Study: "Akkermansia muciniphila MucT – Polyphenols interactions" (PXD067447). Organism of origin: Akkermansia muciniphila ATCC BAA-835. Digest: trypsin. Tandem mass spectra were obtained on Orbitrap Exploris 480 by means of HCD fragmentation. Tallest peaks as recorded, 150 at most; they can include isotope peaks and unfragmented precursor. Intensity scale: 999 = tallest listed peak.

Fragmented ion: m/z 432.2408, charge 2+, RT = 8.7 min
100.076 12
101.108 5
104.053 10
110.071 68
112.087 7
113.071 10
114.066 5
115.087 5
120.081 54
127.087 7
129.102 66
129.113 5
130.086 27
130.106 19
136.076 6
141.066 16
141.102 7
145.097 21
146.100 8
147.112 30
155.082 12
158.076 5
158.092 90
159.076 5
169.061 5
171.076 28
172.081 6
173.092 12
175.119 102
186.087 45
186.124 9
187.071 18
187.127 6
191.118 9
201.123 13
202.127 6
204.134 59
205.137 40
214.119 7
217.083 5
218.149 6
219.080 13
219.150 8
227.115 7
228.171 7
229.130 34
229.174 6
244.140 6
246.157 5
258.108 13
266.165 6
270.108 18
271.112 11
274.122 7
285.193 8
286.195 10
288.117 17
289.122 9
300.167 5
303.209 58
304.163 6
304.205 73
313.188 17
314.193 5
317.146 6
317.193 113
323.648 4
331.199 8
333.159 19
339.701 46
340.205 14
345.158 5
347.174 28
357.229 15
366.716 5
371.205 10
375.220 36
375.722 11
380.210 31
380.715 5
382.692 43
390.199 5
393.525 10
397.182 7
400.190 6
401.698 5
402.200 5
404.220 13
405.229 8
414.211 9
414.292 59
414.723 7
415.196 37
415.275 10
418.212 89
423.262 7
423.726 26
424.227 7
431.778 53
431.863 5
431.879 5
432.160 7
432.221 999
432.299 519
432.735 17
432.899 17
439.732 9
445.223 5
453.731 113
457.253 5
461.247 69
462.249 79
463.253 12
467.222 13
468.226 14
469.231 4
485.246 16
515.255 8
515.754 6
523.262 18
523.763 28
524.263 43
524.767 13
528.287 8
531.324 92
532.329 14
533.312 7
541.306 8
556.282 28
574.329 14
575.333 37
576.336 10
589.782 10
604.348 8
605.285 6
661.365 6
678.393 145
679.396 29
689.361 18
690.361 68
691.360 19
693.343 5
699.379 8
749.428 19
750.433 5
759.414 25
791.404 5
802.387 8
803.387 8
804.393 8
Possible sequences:
1. NAFVEKR	0.98
Chemical formula: C38H62N12O11 | Monoisotopic mass: 862.4661 Da | Cleavages seen: 5 of 6 | Order taken from the database: V4-E5
Marked peaks:
y1: 175.119
y2: 303.209
y4: 531.324
y4^2: 266.165
y5: 678.393
y5^2: 339.701
y6: 749.428
y6^2: 375.220
b2: 186.087
b3: 333.159
b6: 689.361
y5-NH3: 661.365
b2-NH3: 169.061
b4-H2O: 414.211
b4-NH3: 415.196
a2: 158.092
precursor-NH3^2: 423.726
imm(K): 101.108
imm(R-NH3): 112.087
imm(F): 120.081
imm(R): 129.113
y5^2 M+1: 340.205
y6^2 M+1: 375.722
precursor-NH3^2 M+1: 424.227
y4 M+1: 532.329
y5 M+1: 679.396
y6 M+1: 750.433
Likely interfering peptide: ARQEAHAAAMIK [z=3] - y1 147.112, b4 485.246, y5 533.312, b5 556.282, y6 604.348, b6 693.343